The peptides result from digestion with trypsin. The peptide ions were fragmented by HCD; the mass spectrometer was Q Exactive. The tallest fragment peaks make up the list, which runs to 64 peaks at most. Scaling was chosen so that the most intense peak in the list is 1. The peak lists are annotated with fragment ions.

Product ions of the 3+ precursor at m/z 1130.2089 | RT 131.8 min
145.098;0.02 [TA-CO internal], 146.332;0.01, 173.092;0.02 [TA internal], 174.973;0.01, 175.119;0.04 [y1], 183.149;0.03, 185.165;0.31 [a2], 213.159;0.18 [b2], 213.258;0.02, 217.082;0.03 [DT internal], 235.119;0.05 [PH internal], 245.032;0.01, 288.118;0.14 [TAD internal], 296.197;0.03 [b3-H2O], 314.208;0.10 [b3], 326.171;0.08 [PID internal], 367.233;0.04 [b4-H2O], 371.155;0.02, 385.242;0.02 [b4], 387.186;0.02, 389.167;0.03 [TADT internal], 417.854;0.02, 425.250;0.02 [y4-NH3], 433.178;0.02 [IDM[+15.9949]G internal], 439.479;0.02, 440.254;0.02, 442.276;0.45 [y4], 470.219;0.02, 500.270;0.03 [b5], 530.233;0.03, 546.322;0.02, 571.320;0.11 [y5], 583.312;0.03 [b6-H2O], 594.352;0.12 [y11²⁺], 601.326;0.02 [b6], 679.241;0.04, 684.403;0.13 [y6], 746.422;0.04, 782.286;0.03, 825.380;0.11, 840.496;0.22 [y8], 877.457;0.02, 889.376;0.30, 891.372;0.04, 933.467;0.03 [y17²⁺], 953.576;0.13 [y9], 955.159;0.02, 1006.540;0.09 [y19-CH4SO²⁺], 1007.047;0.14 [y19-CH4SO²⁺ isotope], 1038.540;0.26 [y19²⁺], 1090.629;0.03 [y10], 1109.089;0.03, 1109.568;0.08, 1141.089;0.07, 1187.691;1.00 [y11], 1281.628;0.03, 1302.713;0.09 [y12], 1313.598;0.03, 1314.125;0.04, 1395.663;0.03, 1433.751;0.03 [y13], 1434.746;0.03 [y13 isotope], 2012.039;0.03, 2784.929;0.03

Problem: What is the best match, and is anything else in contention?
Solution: VITADTYDDDGFPIDM[+15.9949]GLMDPHLGVIEPGLR
Match probability: 95%

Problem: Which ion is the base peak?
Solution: m/z 1187.691 = y11; the last 11 residues (PHLGVIEPGLR), charge 1+.

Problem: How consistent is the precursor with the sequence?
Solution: m/z (calc) = 1130.2074; error = +1.3 ppm.

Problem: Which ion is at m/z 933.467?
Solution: You are looking at y17²⁺ at m/z 933.467, which corresponds to the last 17 residues (DMGLMDPHLGVIEPGLR), charge 2+.

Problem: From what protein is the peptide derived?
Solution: DNA-directed RNA polymerase subunit Rpo1N (rpo1N, R9TC03, Methanomassiliicoccus intestinalis), residues 30 to 60.